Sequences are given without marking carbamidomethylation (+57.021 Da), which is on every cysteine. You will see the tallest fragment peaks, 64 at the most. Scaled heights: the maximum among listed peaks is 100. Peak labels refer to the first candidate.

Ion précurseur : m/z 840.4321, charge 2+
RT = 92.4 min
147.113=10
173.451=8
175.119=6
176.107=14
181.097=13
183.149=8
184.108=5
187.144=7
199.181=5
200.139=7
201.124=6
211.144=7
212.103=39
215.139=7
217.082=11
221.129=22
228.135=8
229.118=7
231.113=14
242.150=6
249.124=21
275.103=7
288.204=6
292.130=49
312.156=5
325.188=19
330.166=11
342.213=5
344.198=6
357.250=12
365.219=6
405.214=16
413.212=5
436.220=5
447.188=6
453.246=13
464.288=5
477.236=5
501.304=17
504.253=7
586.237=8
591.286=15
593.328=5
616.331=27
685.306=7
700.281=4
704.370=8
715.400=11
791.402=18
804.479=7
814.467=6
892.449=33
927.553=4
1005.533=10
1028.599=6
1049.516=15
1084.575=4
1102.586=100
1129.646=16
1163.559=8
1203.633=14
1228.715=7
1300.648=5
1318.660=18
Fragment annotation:
175.119	y1
504.253	y5
591.286	y6
704.370	y7
791.402	y8
892.449	y9
1005.533	y10
1102.586	y11
1203.633	y12
1318.660	y13
249.124	b2
477.236	b4
1084.575	y11-H2O
1300.648	y13-H2O
231.113	b2-H2O
344.198	b3-H2O
221.129	a2
312.156	int. TID-H2O
330.166	int. TID
Possible identities: {"FTIDTPITSLSGGQSR": "99%"}
Modified residues: none
Molecular formula: C72H118N20O26
Theoretical neutral mass: 1678.8526 Da
Cleavages seen: 11 of 15
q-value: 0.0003
From protein: ABC transporter, ATP-binding protein (HMPREF0397_1694, D5REQ9)
Residues: 156-171
Organism: Fusobacterium nucleatum
Measured neutral mass: 1678.850 Da
Residues whose order the peaks leave open: F1-T2, G12-S15
Probably mixed in: YQLINPETEEVFAK, 2+, precursor 840.93. Ions: y1 147.113, b2 292.130, y3 365.219, b3 405.214, y4 464.288, y5 593.328, y9 1049.516, y10 1163.559

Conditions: The sample was prepared from Fusobacterium nucleatum subsp. nucleatum ATCC 23726. Recorded for this sample: strain: ATCC 23726; material: cells; genome: NZ_CP028109.1. Protease: trypsin. How were the spectra acquired? On Orbitrap Fusion, using HCD.